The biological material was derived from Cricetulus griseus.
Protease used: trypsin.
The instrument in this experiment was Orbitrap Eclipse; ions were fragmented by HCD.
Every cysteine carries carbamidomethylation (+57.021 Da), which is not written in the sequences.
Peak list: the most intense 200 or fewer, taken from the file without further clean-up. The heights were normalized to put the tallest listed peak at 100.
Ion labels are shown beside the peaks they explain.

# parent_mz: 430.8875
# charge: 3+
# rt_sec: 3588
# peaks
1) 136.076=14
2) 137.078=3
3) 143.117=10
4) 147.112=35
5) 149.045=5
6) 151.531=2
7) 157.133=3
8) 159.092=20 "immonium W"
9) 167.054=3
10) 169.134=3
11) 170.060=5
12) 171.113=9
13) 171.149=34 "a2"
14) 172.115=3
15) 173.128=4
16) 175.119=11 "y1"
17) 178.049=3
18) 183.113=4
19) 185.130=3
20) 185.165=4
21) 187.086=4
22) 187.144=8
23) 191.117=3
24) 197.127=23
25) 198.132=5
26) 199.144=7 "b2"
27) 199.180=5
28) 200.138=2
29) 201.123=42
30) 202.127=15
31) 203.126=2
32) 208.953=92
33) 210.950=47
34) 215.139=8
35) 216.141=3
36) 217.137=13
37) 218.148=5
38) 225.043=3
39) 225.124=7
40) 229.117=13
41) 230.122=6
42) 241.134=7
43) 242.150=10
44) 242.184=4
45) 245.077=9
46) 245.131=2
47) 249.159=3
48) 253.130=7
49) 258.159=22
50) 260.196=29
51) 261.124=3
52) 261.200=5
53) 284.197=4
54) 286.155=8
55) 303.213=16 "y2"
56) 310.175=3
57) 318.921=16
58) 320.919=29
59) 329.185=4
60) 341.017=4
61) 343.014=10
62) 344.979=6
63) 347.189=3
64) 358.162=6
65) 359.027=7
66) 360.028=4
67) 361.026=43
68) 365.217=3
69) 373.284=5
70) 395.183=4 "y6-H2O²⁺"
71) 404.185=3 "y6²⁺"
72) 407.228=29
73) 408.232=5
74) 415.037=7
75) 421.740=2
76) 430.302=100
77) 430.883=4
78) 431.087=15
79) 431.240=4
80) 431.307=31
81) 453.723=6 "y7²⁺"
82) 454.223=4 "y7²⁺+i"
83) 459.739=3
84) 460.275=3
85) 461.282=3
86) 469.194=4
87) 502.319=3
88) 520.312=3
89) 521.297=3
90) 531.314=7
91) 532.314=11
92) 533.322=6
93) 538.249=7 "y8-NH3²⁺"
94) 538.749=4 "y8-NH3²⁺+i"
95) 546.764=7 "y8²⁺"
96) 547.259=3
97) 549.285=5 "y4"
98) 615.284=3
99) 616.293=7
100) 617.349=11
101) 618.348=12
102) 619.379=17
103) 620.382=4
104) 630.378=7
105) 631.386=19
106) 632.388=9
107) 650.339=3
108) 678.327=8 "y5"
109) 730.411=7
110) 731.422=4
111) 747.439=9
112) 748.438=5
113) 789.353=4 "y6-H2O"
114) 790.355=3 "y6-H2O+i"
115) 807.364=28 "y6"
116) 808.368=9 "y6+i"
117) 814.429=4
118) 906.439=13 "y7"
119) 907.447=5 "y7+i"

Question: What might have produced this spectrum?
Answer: VVWVEEMDKR, 99%

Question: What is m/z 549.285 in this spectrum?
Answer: For m/z 549.285, the assignment is y4: the last 4 residues (MDKR), charge 1+.

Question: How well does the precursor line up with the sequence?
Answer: Error in ppm: -2.4 (calculated m/z 430.8885).